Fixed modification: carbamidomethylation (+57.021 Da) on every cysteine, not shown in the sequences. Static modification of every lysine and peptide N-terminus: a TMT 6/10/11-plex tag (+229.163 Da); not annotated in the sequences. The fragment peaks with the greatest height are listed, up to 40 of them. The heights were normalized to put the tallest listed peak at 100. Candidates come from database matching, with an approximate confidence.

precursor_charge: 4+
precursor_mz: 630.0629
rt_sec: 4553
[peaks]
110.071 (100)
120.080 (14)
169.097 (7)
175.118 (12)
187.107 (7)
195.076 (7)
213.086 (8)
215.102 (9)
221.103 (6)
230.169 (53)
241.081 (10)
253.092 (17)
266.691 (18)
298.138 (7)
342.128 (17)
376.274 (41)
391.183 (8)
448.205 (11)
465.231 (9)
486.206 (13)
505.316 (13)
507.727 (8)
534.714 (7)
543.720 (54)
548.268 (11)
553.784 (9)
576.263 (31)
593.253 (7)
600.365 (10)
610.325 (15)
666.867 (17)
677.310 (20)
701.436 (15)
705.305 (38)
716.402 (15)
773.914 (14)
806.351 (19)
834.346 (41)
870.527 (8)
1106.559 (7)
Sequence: CGQ[+0.9840]EEHDVLLSNEEDRK, leaning, 75%
Peak identities: 110.071 -> imm(H), 543.720 -> b7 2+, 230.169 -> intact tag, 834.346 -> b5, 376.274 -> y1, 705.305 -> b4, 576.263 -> b3, 677.310 -> a4, 806.351 -> a5, 266.691 -> y2 2+, 666.867 -> y9 2+, 253.092 -> HD internal, 716.402 -> y10 2+, 610.325 -> y8 2+, 773.914 -> y11 2+, 486.206 -> b6 2+, 548.268 -> a3, 553.784 -> y7 2+, 215.102 -> DV internal, 1106.559 -> y7, 187.107 -> DV-CO internal, 593.253 -> b8 2+, 534.714 -> b7-H2O 2+

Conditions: Sample species: Homo sapiens. The proteins had been digested by trypsin. The spectra were recorded on Q Exactive.